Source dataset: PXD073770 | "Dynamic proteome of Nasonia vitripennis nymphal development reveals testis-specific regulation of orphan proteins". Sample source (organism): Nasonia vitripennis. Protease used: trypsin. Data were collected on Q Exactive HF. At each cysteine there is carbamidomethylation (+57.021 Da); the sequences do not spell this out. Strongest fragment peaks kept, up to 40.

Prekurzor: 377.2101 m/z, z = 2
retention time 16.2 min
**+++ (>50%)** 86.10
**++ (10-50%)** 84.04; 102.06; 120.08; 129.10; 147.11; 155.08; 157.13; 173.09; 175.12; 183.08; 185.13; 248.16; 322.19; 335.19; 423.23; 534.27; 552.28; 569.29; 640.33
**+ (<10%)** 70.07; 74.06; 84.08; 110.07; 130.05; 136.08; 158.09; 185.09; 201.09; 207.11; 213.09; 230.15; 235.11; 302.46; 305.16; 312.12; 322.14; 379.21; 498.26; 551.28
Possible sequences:
#1 LAAYSTK, 99%
PTMs: none
Elemental formula: C34H56N8O11
Calculated mass: 752.4069 Da
Precursor error: -1.6 ppm
Intensity explained: 49%
Bonds covered: 6 of 6
Organism: Nasonia vitripennis
Ions assigned: 147.11 = y1, 248.16 = y2, 335.19 = y3, 498.26 = y4, 569.29 = y5, 640.33 = y6, 185.13 = b2, 129.10 = y1-H2O, 230.15 = y2-H2O, 551.28 = y5-H2O, 157.13 = a2, 207.11 = int AY-CO, 235.11 = int AY, 322.14 = int AYS, 74.06 = imm(T), 84.08 = imm(K-NH3), 86.10 = imm(L/I), 136.08 = imm(Y)